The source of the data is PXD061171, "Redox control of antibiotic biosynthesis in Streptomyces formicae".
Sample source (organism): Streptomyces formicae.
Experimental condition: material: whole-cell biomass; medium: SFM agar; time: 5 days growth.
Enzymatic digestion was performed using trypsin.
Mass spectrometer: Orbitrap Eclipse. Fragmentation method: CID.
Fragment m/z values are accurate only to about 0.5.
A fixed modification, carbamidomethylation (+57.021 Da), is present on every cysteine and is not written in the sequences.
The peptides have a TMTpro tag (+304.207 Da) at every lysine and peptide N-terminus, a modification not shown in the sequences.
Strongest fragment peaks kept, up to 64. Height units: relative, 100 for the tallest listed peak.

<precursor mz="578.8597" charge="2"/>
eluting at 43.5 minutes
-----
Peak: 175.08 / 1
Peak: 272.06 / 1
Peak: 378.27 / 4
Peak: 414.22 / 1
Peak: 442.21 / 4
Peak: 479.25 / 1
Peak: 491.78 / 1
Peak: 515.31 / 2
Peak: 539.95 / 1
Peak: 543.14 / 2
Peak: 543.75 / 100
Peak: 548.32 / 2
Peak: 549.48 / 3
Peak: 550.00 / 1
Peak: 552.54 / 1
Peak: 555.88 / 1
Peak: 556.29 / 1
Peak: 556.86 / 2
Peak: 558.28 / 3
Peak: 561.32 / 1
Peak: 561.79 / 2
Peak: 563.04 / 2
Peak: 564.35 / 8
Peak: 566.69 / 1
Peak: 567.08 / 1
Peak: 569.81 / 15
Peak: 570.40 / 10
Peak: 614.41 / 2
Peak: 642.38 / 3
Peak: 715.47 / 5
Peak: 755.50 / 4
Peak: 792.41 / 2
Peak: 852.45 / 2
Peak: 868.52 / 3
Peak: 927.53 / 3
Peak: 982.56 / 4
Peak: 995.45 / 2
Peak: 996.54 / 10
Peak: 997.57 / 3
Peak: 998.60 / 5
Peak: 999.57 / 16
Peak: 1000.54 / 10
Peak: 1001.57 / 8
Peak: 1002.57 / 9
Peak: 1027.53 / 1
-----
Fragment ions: 175.08 = y1, 378.27 = b4++, 442.21 = b1, 569.81 = prec-H2O++, 642.38 = b3, 715.47 = y6, 755.50 = b4, 868.52 = b5, 982.56 = b6
Plausible peptides:
1. HTVLINR | 99%
Modifications: only the fixed ones; Molecular formula: C45[13C]7H90N14[15N]2O13; Intensity explained: 16%; Bonds covered: 5 of 6; Protein: Putative restriction endonuclease domain-containing protein (KY5_3333c, A0A291Q9G7); Protein positions: 55-61; Organism: Streptomyces formicae; Observed mass: 1155.705 Da